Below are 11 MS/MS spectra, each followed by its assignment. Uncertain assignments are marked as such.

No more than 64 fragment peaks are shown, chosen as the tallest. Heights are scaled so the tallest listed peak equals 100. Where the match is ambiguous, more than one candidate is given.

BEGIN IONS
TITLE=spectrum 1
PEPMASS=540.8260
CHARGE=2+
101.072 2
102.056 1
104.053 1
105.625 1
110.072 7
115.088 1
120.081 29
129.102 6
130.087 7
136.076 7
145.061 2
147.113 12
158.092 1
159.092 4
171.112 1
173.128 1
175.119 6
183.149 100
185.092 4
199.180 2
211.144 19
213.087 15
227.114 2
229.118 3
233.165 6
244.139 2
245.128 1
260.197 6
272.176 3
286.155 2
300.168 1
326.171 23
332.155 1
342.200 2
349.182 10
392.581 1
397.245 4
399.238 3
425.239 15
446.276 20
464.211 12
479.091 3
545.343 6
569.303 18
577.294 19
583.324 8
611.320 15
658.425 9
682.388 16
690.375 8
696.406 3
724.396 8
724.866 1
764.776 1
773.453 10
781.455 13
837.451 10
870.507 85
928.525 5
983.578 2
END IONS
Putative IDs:
1) PLPDIVWLK [0.99]
Modified residues: none | Chemical formula: C54H85N11O12 | Bonds covered: 7 of 8 | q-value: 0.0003 | Order taken from the database: P1-L2
Interpreted peaks: {"129.102": "y1-H2O", "130.087": "y1-NH3", "147.113": "y1", "159.092": "W immonium", "183.149": "a2", "185.092": "int(PD-CO)", "211.144": "b2", "213.087": "int(PD)", "229.118": "int(DI)", "260.197": "y2", "272.176": "int(WL-CO)", "286.155": "int(VW)", "300.168": "int(WL)", "326.171": "int(LPD)", "399.238": "int(IVW)", "425.239": "int(PDIV)", "446.276": "y3", "545.343": "y4", "611.320": "int(PDIVW)", "658.425": "y5", "773.453": "y6", "870.507": "y7"}

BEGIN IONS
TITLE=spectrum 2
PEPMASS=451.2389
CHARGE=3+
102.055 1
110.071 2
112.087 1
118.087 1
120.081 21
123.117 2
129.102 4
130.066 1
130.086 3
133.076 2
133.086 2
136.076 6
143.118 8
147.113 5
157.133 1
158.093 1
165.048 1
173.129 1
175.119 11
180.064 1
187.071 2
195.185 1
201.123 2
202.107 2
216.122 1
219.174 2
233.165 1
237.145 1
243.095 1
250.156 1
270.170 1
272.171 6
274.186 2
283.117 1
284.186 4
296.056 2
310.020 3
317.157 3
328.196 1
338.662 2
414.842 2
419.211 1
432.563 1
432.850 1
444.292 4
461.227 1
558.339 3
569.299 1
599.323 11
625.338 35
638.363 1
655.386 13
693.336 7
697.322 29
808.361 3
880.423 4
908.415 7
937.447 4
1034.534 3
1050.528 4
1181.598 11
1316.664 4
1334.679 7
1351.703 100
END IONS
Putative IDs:
1) GLFIIDPNGIVR, carrying a calcium ion in place of two protons (+37.947 Da) at an undetermined site [0.90]
Source protein: Thioredoxin-dependent peroxide reductase, mitochondrial (prdx3, Q5BJB9) | Species: Danio rerio
Interpreted peaks: {"112.087": "R-NH3 immonium", "120.081": "F immonium", "143.118": "a2", "158.093": "y1-NH3", "175.119": "y1", "274.186": "y2", "328.196": "y6²⁺", "444.292": "y4", "461.227": "y8²⁺", "558.339": "y5", "638.363": "y6-NH3", "655.386": "y6", "697.322": "b6", "808.361": "y7", "880.423": "a8", "908.415": "b8", "1034.534": "y9", "1181.598": "y10", "1351.703": "precursor"}

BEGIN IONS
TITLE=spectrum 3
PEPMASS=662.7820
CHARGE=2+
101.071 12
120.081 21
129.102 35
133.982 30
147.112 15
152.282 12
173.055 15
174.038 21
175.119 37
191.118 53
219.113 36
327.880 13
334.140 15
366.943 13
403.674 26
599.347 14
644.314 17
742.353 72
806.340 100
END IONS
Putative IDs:
1) AFDGQP(ox)GQM(ox)GER [0.35]
Interpreted peaks: {"101.071": "Q immonium", "120.081": "F immonium", "173.055": "int(DG)", "175.119": "y1", "191.118": "a2", "219.113": "b2", "334.140": "b3", "403.674": "y7²⁺", "806.340": "y7"}

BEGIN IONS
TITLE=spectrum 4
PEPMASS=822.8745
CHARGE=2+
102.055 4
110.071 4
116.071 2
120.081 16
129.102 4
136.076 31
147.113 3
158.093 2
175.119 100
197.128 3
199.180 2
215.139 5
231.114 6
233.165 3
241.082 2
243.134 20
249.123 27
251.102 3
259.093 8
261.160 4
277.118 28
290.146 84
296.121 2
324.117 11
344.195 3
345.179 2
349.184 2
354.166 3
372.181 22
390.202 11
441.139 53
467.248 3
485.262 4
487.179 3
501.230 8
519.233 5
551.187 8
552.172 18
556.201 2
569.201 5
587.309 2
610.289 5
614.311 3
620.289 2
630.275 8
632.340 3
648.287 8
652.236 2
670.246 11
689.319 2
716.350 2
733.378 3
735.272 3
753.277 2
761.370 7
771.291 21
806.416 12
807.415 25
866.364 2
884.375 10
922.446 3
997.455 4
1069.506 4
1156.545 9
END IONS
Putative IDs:
1) EFLEELLTTQC(triox)DR [0.90]
Modified residues: trioxidation on C11 | Chemical formula: C68H109N17O28S | Bonds covered: 10 of 12 | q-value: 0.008 | Order taken from the database: E1-F2
Interpreted peaks: {"102.055": "a1", "120.081": "F immonium", "158.093": "y1-NH3", "175.119": "y1", "197.128": "int(LT-H2O)", "215.139": "int(LT)", "233.165": "int(FL-CO)", "241.082": "int(EE-H2O)", "243.134": "int(LE)", "249.123": "a2", "259.093": "int(EE)", "261.160": "int(FL)", "277.118": "b2", "290.146": "y2", "390.202": "b3", "441.139": "y3", "485.262": "int(LEEL)", "501.230": "b4-H2O", "551.187": "y4-H2O", "552.172": "y4-NH3", "569.201": "y4", "620.289": "a5", "630.275": "b5-H2O", "648.287": "b5", "652.236": "y5-H2O", "670.246": "y5", "733.378": "a6", "753.277": "y6-H2O", "761.370": "b6", "771.291": "y6", "866.364": "y7-H2O", "884.375": "y7", "997.455": "y8"}

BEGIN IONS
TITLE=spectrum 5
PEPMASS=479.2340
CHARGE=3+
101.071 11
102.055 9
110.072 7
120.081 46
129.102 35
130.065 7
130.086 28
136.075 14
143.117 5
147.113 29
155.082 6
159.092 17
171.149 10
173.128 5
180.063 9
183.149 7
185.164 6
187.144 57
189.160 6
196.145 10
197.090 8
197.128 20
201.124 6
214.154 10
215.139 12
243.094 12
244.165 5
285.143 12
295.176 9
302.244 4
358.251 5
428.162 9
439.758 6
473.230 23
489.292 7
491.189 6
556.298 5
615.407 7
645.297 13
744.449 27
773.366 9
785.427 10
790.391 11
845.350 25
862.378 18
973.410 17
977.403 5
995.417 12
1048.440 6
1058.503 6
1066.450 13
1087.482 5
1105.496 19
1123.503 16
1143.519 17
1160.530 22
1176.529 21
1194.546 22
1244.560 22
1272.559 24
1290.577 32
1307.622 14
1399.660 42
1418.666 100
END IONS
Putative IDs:
1) QLAPIWDQLGEK + a calcium ion in place of two protons (+37.947 Da) (site open) [0.90]
Source protein: Protein disulfide-isomerase (p4hb, A0A0R4IPV5) | Species: Danio rerio
Interpreted peaks: {"101.071": "a1", "102.055": "E immonium", "129.102": "y1-H2O", "130.086": "y1-NH3", "147.113": "y1", "159.092": "W immonium", "214.154": "a2", "295.176": "b3-H2O", "473.230": "precursor-H2O³⁺", "845.350": "b7-NH3", "862.378": "b7", "973.410": "b8-NH3", "1105.496": "y9-H2O", "1123.503": "y9", "1143.519": "b10-NH3", "1160.530": "b10", "1176.529": "y10-H2O", "1194.546": "y10", "1272.559": "b11-NH3", "1307.622": "y11"}

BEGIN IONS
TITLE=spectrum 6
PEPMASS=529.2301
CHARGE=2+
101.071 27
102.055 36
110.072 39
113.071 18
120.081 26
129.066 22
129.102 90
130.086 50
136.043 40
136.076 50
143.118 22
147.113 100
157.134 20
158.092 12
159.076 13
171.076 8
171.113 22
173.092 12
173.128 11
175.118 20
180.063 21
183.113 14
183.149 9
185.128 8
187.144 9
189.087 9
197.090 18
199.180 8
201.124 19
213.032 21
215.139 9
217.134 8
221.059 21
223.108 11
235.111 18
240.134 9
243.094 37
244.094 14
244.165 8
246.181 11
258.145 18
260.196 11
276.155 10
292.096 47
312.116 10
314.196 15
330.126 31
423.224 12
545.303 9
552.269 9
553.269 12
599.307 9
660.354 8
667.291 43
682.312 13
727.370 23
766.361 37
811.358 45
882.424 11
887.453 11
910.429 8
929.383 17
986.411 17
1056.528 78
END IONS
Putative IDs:
1) AGM(diox)VDEFEK [0.90]
Modified residues: dioxidation on M3 | Chemical formula: C44H68N10O18S | Bonds covered: 8 of 8 | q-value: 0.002 | Source protein: ATP synthase subunit d, mitochondrial (atp5pd, Q6PC77) | Species: Danio rerio | Order taken from the database: none
Interpreted peaks: {"101.071": "a2", "102.055": "E immonium", "120.081": "F immonium", "129.066": "b2", "129.102": "y1-H2O", "130.086": "y1-NH3", "147.113": "y1", "258.145": "y2-H2O", "276.155": "y2", "292.096": "b3", "423.224": "y3", "552.269": "y4", "667.291": "y5", "766.361": "y6", "929.383": "y7", "986.411": "y8"}

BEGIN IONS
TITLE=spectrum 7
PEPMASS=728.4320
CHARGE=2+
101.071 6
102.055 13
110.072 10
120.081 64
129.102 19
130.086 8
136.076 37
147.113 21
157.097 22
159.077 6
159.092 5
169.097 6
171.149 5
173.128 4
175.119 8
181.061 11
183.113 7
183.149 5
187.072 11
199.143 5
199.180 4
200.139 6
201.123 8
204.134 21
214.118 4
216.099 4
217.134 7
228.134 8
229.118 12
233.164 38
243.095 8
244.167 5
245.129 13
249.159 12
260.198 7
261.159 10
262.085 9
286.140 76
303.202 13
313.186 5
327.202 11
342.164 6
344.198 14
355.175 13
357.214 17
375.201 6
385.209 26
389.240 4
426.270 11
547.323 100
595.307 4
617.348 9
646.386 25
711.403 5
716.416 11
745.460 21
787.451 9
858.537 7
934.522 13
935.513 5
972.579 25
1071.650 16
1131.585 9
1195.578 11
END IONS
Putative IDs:
1) VGEVVNLVVPFVGK [0.99]
Modified residues: none | Chemical formula: C69H114N16O18 | Bonds covered: 11 of 13 | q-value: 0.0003 | Source protein: Myosin-binding protein C, slow-type isoform X1 (mybpc1, A0AC58J6F6) | Species: Danio rerio | Order taken from the database: V1-G2, P10-F11
Interpreted peaks: {"102.055": "E immonium", "120.081": "F immonium", "129.102": "a2", "130.086": "y1-NH3", "147.113": "y1", "157.097": "b2", "159.077": "int(GE-CO)", "171.149": "int(VV-CO)", "187.072": "int(GE)", "199.143": "int(VV)", "200.139": "int(NL-CO)", "201.123": "int(EV-CO)", "204.134": "y2", "214.118": "int(VN)", "217.134": "int(PF-CO)", "228.134": "int(NL)", "229.118": "int(EV)", "245.129": "int(PF)", "286.140": "b3", "303.202": "y3", "313.186": "int(VVN)", "327.202": "int(VNL)", "344.198": "int(VPF)", "357.214": "a4", "385.209": "b4", "426.270": "int(VVNL)", "547.323": "y5", "646.386": "y6", "711.403": "b7", "745.460": "y7", "858.537": "y8", "972.579": "y9", "1071.650": "y10"}

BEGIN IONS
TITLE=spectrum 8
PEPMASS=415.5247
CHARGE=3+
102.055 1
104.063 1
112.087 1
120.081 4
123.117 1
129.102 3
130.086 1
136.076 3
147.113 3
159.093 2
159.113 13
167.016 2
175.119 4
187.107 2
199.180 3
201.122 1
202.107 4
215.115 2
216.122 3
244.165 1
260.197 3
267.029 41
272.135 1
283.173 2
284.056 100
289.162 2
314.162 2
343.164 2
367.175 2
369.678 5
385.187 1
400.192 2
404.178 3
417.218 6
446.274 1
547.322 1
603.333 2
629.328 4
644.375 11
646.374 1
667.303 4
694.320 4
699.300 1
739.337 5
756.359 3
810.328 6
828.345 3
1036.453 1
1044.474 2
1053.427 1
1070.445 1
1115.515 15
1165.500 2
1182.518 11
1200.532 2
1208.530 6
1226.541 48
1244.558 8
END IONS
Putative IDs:
1) EAFTIIDQNR with a calcium ion in place of two protons (+37.947 Da) (unlocalised) [0.30]
Interpreted peaks: {"102.055": "a1", "112.087": "R-NH3 immonium", "120.081": "F immonium", "175.119": "y1", "272.135": "y2-NH3", "289.162": "y2", "400.192": "y3-NH3", "417.218": "y3", "810.328": "b7-H2O", "828.345": "b7", "1044.474": "y8", "1053.427": "b9-NH3", "1070.445": "b9", "1115.515": "y9", "1244.558": "precursor"}

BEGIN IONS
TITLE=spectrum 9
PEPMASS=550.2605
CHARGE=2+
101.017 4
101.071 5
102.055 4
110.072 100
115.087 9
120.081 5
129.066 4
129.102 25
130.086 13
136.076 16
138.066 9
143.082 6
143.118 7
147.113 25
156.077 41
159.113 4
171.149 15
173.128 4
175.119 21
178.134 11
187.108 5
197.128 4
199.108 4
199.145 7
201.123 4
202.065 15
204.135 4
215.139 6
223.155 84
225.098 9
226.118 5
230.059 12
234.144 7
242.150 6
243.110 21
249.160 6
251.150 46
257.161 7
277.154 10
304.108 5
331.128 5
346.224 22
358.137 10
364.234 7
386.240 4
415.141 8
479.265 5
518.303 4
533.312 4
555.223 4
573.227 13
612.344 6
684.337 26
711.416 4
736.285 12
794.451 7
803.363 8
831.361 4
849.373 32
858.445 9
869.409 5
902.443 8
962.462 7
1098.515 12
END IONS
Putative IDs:
1) HILYSQDSH [0.99]
Modified residues: none | Chemical formula: C48H70N14O16 | Bonds covered: 7 of 8 | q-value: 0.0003 | Source protein: Apolipoprotein C-II (apoc2, E9QEQ1) | Species: Danio rerio | Order taken from the database: S5-Q6
Interpreted peaks: {"101.071": "Q immonium", "110.072": "H immonium", "136.076": "Y immonium", "138.066": "y1-H2O", "156.077": "y1", "223.155": "a2", "225.098": "y2-H2O", "243.110": "y2", "249.160": "int(LY-CO)", "251.150": "b2", "277.154": "int(LY)", "346.224": "b3-H2O", "358.137": "y3", "364.234": "b3", "573.227": "y5", "736.285": "y6", "831.361": "y7-H2O", "849.373": "y7", "962.462": "y8"}

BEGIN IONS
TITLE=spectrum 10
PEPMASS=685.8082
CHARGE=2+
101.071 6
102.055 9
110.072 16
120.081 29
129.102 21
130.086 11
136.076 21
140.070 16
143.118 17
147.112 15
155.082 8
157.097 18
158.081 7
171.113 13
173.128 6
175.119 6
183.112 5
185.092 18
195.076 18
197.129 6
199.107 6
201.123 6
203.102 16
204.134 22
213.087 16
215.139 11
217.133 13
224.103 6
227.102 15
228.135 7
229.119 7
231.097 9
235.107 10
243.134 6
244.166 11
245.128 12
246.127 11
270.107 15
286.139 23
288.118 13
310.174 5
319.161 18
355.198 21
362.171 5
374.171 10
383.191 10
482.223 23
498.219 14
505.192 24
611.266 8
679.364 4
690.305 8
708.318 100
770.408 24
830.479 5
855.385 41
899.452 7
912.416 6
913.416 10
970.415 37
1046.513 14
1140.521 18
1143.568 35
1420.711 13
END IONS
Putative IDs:
1) ETGLDFPEYDGK [0.99]
Modified residues: none | Chemical formula: C61H87N13O23 | Bonds covered: 10 of 11 | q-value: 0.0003 | Source protein: Calsequestrin (casq1b, F6P0J3) | Species: Danio rerio | Order taken from the database: E1-T2
Interpreted peaks: {"102.055": "a1", "120.081": "F immonium", "129.102": "y1-H2O", "130.086": "y1-NH3", "136.076": "Y immonium", "143.118": "int(GL-CO)", "147.112": "y1", "171.113": "int(GL)", "199.107": "int(PE-CO)", "201.123": "int(LD-CO)", "203.102": "a2", "204.134": "y2", "213.087": "b2-H2O", "217.133": "int(FP-CO)", "227.102": "int(PE)", "229.119": "int(LD)", "231.097": "b2", "245.128": "int(FP)", "270.107": "b3-H2O", "286.139": "int(GLD)", "288.118": "b3", "319.161": "y3", "374.171": "int(FPE)", "383.191": "b4-H2O", "482.223": "y4", "498.219": "b5-H2O", "505.192": "int(PEYD)", "611.266": "y5", "690.305": "y6-H2O", "708.318": "y6", "855.385": "y7", "970.415": "y8", "1140.521": "y10"}

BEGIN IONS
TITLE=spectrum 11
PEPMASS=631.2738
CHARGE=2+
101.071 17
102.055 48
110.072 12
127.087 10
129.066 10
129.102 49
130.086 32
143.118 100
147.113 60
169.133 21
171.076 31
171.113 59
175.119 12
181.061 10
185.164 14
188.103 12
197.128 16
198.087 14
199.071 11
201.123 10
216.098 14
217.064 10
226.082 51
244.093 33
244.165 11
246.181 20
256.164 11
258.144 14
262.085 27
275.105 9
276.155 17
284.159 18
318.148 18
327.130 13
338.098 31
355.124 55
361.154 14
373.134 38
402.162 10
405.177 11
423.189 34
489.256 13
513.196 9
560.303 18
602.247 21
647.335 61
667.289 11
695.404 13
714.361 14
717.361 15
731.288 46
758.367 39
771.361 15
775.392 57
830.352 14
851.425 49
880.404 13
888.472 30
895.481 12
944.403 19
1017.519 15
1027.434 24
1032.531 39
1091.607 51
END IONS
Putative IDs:
1) AVM(ox)NVEYM(diox)EK [0.90]
Modified residues: oxidation on M3 and dioxidation on M8 | Chemical formula: C52H84N12O20S2 | Bonds covered: 7 of 9 | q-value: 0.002 | Source protein: Matrilin-4 isoform X1 (matn4, A0AC58JRA4) | Species: Danio rerio | Order taken from the database: A1-V2, Y7-M8
Interpreted peaks: {"102.055": "E immonium", "129.102": "y1-H2O", "130.086": "y1-NH3", "143.118": "a2", "147.113": "y1", "171.113": "b2", "258.144": "y2-H2O", "276.155": "y2", "318.148": "b3", "361.154": "int(VM(ox)N)", "602.247": "y4", "731.288": "y5", "830.352": "y6", "944.403": "y7", "1027.434": "y8-CH4SO"}

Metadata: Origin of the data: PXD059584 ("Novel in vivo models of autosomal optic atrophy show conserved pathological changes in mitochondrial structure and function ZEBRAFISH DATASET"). Sample: Danio rerio. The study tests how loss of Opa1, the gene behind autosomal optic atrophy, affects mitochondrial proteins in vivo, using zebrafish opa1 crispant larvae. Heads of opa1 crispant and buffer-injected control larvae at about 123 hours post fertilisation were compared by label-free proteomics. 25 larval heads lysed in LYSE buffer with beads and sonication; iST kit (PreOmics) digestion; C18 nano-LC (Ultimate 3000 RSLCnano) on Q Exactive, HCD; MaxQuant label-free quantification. The proteins underwent trypsin digestion. The instrument in this experiment was Q Exactive. Where isotope peaks gave a fragment's charge, it was converted to its singly charged m/z.